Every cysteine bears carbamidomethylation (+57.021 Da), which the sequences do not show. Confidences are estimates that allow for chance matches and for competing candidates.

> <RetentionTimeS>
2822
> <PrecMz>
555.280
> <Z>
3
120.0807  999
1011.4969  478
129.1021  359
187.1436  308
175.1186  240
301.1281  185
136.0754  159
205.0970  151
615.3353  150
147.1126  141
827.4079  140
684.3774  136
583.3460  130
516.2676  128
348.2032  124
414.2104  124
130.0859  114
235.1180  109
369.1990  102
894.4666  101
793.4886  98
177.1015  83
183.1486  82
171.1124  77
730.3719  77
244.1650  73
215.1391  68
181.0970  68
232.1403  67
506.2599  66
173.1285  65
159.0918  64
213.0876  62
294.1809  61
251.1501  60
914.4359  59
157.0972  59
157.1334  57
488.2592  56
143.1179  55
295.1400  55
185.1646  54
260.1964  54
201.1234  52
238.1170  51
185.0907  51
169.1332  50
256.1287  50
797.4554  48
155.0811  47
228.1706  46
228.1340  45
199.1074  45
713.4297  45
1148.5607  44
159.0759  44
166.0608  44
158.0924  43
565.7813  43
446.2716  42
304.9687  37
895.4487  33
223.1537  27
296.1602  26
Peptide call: FGTPLHPSPDVFHGR
Conf.: firm
Explained intensity: 53%
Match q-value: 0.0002
From protein: NEDD4-binding protein 2-like 2 (N4bp2l2, Q8JZS6)
Position in protein: 287-301
Marked peaks:
120.0807 → imm. F
157.0972 → internal-PS-CO
158.0924 → y1-NH3
159.0759 → internal-GT
171.1124 → internal-TP-CO
175.1186 → y1
177.1015 → a2
181.0970 → internal-TP-H2O
185.0907 → internal-PS
199.1074 → internal-TP
205.0970 → b2
213.0876 → internal-PD
223.1537 → internal-LH-CO
232.1403 → y2
235.1180 → internal-HP
238.1170 → internal-GTP-H2O
251.1501 → internal-LH
256.1287 → internal-GTP
348.2032 → internal-PLH
369.1990 → y3
414.2104 → y7++
506.2599 → y14+++
516.2676 → y4
565.7813 → b11-H2O++
615.3353 → y5
827.4079 → y7
1011.4969 → y9

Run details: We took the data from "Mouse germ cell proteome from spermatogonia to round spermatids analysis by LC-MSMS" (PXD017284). Species of origin: Mus musculus. Sample conditions: material: male germ cells; fraction: fraction 4. The digest was prepared with trypsin. The peptide ions were fragmented by HCD; the mass spectrometer was Q Exactive HF.